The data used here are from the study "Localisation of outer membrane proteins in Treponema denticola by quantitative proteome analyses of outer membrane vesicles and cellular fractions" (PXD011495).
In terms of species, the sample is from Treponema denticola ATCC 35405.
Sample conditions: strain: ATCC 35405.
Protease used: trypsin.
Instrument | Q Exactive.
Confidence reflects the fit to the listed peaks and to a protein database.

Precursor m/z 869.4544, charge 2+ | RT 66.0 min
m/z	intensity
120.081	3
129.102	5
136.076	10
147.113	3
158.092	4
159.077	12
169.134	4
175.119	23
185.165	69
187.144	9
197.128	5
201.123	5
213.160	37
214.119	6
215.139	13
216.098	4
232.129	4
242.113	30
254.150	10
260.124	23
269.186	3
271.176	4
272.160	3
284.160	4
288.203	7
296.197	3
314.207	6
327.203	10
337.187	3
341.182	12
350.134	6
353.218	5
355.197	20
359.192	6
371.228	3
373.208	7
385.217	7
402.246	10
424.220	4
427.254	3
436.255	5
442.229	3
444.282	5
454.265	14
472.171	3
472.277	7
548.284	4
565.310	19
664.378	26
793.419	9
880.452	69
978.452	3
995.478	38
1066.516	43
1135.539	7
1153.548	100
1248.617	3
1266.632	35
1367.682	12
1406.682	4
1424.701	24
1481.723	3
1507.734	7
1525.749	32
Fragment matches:
175.12 → y1+ +R
288.20 → y2+ +L
402.25 → y3+ +N
565.31 → y4+ +Y
664.38 → y5+ +V
793.42 → y6+ +E
880.45 → y7+ +S
995.48 → y8+ +D
1066.52 → y9+ +A
1153.55 → y10+ +S
1266.63 → y11+ +L
1367.68 → y12+ +T
1424.70 → y13+ +G
1525.75 → y14+ +T
213.16 → b2+ +VI
314.21 → b3+ +T
371.23 → b4+ +G
472.28 → b5+ +T
158.09 → y1-NH3+
271.18 → y2-NH3+
385.22 → y3-NH3+
548.28 → y4-NH3+
978.45 → y8-NH3+
1135.54 → y10-H2O+
1248.62 → y11-H2O+
1406.68 → y13-H2O+
1507.73 → y14-H2O+
296.20 → b3-H2O+
353.22 → b4-H2O+
454.27 → b5-H2O+
185.17 → a2+
444.28 → a5+
159.08 → internal-TG
187.14 → internal-IT-CO
197.13 → internal-IT-H2O
201.12 → internal-LS
215.14 → internal-IT
242.11 → internal-TGT-H2O
254.15 → internal-ITG-H2O
260.12 → internal-TGT
272.16 → internal-ITG
359.19 → internal-GTLS
373.21 → internal-ITGT
136.08 → imm(Y)
First choice: VITGTLSADSEVYNLR (confident, 99%)
Formula: C75H124N20O27 | Calculated mass: 1736.8945 Da | Precursor error: -0.1 ppm | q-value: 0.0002 | From protein: Elongation factor G (TDE_0947, Q73P52) | Position in protein: 322-337 | Species: Treponema denticola | Observed mass: 1736.894 Da